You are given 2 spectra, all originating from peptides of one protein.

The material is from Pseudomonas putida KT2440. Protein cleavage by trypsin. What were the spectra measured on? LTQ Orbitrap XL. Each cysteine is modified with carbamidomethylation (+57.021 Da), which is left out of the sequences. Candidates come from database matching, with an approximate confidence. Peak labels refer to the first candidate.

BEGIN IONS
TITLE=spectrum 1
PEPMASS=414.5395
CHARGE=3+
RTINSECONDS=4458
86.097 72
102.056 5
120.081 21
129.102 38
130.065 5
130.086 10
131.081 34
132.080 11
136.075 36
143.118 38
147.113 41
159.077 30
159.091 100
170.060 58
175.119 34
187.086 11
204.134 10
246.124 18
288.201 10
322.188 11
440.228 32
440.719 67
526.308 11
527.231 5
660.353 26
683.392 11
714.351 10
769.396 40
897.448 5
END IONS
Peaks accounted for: [(159.09, "immonium W"), (86.10, "immonium L/I"), (440.72, "y7-NH3 2+"), (769.40, "y6"), (175.12, "y1"), (131.08, "a2"), (440.23, "y7-H2O 2+"), (159.08, "b2"), (526.31, "y4"), (288.20, "y2"), (102.06, "immonium E"), (897.45, "y7")]
Likeliest peptide: ASWQNETHLR (prob. 99%)

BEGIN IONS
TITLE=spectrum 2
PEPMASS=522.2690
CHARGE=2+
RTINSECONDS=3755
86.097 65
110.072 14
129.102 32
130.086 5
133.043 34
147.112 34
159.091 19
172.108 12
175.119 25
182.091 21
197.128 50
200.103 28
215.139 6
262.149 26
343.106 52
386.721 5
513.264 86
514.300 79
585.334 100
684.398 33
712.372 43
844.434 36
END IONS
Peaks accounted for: [(585.33, "y5"), (513.26, "precursor-H2O 2+"), (514.30, "y4"), (86.10, "immonium L/I"), (343.11, "b3-NH3"), (844.43, "y7"), (133.04, "immonium C(cam)"), (684.40, "y6"), (200.10, "b2"), (175.12, "y1"), (182.09, "b2-H2O"), (172.11, "a2")]
Likeliest peptide: QACVAPLER (prob. 99%)

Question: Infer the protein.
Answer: Dual-specificity RNA pseudouridine synthase RluF (PP_1191, Q88NL6).

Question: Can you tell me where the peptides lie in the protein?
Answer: QACVAPLER (106-114), ASWQNETHLR (175-184).

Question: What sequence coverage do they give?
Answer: 8% of the sequence (19 out of 236 residues).